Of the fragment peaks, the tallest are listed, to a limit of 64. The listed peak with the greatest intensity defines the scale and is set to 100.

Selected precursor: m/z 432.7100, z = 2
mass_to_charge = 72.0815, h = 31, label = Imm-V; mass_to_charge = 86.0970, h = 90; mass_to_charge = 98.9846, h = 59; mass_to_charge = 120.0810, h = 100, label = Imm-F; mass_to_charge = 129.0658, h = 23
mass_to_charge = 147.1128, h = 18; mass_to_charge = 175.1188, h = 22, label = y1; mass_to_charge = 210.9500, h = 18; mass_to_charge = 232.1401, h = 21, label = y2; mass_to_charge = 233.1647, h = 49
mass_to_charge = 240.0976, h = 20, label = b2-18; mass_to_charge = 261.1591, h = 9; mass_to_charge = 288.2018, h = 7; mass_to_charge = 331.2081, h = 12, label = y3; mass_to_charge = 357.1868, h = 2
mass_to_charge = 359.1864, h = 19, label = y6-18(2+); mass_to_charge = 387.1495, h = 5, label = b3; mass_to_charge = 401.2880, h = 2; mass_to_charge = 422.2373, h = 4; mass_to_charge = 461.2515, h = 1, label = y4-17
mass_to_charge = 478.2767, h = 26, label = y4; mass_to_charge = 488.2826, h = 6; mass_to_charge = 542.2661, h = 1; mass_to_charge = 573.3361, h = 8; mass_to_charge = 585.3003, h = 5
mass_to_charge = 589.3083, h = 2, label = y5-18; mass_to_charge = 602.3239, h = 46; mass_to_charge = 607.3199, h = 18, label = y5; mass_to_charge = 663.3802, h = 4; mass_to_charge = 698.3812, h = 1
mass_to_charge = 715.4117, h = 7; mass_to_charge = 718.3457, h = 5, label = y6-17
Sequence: [Acetyl]-SQEFVGR
Posterior probability: 90%
PTMs: acetylation on the N-terminus
Theoretical neutral mass: 863.4137 Da
Cleavages seen: 5 of 6
From protein: Fatty acid-binding protein homolog 6 (lbp-6, O01812)
Residues: 2-8
Species: Caenorhabditis elegans
Neutral mass: 863.405 Da
Order not fixed by the main ion series: S1-Q2

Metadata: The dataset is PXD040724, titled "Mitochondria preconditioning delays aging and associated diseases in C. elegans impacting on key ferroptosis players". The biological source of the sample is Caenorhabditis elegans. Recorded for this sample: material: whole worms; extract: tryptic digest of worm lysate. The digesting enzyme was trypsin. Tandem mass spectra were obtained on Q Exactive.